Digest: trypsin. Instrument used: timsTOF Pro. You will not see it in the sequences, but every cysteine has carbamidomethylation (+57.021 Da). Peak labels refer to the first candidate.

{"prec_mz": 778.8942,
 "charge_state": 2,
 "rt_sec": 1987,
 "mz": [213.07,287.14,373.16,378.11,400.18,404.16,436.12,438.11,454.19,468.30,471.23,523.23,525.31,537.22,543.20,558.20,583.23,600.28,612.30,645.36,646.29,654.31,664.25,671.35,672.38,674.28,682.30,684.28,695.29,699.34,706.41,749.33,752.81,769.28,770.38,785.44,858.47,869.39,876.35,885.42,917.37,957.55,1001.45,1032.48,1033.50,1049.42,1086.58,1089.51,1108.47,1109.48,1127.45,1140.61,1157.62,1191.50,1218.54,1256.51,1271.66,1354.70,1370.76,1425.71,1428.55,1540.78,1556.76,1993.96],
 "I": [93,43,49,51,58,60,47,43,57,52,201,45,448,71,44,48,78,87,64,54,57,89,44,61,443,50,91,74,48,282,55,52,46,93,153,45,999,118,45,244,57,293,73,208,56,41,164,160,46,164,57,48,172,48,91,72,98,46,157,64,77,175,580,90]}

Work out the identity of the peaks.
[(468.30, "y4"), (525.31, "y5"), (672.38, "y6"), (858.47, "y7"), (957.55, "y8"), (1086.58, "y9"), (1157.62, "y10"), (1271.66, "y11"), (400.18, "b4"), (471.23, "b5"), (699.34, "b7"), (885.42, "b8"), (1032.48, "b9"), (1089.51, "b10"), (1140.61, "y10-NH3"), (454.19, "b5-NH3"), (583.23, "b6-NH3"), (682.30, "b7-NH3"), (770.38, "precursor-NH3^2+")]

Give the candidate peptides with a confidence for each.
1. GEVNAEVWFGPPVR (prob. 0.99)

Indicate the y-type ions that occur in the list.
y4, y5, y6, y7, y8, y9, y10 and y11.

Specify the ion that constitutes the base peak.
That's y7 at m/z 858.47, in other words the last 7 residues (WFGPPVR), charge 1+.

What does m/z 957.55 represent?
m/z 957.55, ion y8, the last 8 residues (VWFGPPVR), charge 1+.

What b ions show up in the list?
b4, b5, b7, b8, b9 and b10.